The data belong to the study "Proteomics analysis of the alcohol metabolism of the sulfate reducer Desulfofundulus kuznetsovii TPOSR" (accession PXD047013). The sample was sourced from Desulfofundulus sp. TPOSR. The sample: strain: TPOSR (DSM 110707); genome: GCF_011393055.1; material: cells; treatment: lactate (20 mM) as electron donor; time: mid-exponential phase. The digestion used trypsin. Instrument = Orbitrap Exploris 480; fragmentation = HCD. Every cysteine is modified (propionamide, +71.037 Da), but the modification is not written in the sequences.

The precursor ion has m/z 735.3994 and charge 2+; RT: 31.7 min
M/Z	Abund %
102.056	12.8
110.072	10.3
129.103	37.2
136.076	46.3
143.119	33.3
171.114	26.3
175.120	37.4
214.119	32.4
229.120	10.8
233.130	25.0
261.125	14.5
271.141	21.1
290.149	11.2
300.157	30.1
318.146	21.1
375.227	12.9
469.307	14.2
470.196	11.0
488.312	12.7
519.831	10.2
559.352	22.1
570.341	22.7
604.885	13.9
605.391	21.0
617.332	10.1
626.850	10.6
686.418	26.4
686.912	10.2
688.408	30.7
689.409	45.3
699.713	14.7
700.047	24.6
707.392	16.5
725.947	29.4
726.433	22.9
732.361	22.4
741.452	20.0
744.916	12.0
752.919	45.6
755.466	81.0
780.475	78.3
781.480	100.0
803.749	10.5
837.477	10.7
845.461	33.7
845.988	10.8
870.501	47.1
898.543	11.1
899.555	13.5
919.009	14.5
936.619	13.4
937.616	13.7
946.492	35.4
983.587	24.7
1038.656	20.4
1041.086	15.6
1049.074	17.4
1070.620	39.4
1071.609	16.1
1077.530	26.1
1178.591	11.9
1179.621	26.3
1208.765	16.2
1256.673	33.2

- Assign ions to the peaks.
  y3 +VEK 375.227, y4 +L 488.312, y5 +A 559.352, y7 +PV 755.466, y8 +D 870.501, y9 +L 983.587, y10 +S 1070.620, y12 +GE 1256.673, b2 +VN 214.119, b3 +G 271.141, y1-H2O 129.103, b5-NH3 470.196, immonium E 102.056

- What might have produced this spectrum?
  VNGESLDPVALVEK [very high, 99%]
Probably mixed in: GAYTMTLDEIEAR, 2+, precursor 735.36. Ions: y1 175.120, y5 617.332, y6 732.361, y8 946.492, y9 1077.530